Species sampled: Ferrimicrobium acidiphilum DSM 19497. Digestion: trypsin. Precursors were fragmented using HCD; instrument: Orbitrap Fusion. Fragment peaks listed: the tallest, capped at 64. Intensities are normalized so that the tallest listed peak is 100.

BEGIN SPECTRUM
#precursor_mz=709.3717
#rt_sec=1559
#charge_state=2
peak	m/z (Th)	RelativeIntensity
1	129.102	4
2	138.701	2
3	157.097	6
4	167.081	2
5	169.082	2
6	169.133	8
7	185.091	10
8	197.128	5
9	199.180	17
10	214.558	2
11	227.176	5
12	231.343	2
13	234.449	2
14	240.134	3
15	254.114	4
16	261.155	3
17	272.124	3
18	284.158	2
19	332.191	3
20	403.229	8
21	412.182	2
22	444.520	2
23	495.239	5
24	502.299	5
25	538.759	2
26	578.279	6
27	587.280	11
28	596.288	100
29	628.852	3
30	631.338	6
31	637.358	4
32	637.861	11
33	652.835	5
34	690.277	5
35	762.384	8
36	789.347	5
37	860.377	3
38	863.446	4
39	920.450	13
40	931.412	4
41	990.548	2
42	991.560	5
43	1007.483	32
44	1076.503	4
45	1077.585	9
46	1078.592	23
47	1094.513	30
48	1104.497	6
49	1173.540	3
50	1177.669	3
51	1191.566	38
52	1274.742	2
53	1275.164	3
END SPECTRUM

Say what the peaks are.
261.155 -> y(2)+; 332.191 -> y(3)+; 403.229 -> y(4)+; 502.299 -> y(5)+; 631.338 -> y(6)+; 762.384 -> y(7)+; 920.450 -> y(9)+; 1007.483 -> y(10)+; 1094.513 -> y(11)+; 1191.566 -> y(12)+; 596.288 -> y(12)++; 652.835 -> y(13)++; 227.176 -> b(2)+; 129.102 -> y(1)-H2O+; 495.239 -> y(10)-H2O++; 1076.503 -> y(11)-H2O+; 538.759 -> y(11)-H2O++; 587.280 -> y(12)-H2O++; 199.180 -> a(2)+; 157.097 -> int PS-CO; 167.081 -> int PS-H2O; 185.091 -> int PS; 254.114 -> int PSS-H2O; 272.124 -> int PSS

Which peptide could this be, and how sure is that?
LLPSSGTMEVAANK
P(correct): 0.99
Alternatives: none close

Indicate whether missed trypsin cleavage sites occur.
There are none.